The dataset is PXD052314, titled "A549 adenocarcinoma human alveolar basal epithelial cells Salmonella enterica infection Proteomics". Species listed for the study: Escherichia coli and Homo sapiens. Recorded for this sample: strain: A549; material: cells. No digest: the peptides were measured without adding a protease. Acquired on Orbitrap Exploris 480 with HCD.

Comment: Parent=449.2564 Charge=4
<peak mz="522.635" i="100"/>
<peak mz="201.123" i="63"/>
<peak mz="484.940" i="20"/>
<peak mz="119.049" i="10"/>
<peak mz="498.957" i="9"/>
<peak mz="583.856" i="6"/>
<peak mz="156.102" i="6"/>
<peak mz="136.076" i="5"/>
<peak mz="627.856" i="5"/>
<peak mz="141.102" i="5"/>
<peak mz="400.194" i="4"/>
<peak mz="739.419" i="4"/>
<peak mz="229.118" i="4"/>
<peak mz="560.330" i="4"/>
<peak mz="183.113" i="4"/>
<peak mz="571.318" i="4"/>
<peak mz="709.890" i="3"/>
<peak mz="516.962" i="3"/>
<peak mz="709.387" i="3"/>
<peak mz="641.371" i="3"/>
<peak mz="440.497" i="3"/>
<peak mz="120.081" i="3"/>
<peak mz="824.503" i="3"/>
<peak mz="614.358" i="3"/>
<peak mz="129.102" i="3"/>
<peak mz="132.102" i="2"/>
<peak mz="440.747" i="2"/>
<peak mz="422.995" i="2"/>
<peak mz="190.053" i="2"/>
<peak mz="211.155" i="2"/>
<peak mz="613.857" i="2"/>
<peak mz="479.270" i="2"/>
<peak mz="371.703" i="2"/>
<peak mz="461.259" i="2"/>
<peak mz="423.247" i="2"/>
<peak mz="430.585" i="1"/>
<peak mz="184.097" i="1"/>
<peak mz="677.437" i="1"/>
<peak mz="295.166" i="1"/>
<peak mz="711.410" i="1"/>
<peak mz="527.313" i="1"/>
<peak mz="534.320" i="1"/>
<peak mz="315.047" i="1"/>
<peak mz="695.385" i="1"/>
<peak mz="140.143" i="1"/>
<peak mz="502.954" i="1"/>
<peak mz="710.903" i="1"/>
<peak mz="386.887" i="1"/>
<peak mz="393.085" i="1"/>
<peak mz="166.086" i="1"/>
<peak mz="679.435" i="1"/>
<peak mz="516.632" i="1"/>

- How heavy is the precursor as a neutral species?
  It comes to 1792.996 Da, via (m/z − 1.00728) × 4.

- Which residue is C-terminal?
  Leucine or isoleucine (L/I).

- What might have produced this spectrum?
  DIAGRDVSRFLRLYL [0.99]

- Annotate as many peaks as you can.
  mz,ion
120.08,immonium F
132.10,y1
136.08,immonium Y
201.12,a2
229.12,b2
295.17,y2
400.19,int AGRD
498.96,y12 3+
522.64,y13 3+
534.32,y8 2+
560.33,y14 3+
583.86,y9 2+
641.37,y10 2+
677.44,y5
710.90,y11-NH3 2+
711.41,y11-NH3 2+ isotope
739.42,y12-NH3 2+
824.50,y6

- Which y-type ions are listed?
  y1, y2, y5, y6, y8, y9, y10, y12, y13 and y14.

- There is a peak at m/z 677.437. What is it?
  That's y5 at m/z 677.437, in other words the last 5 residues (LRLYL), charge 1+.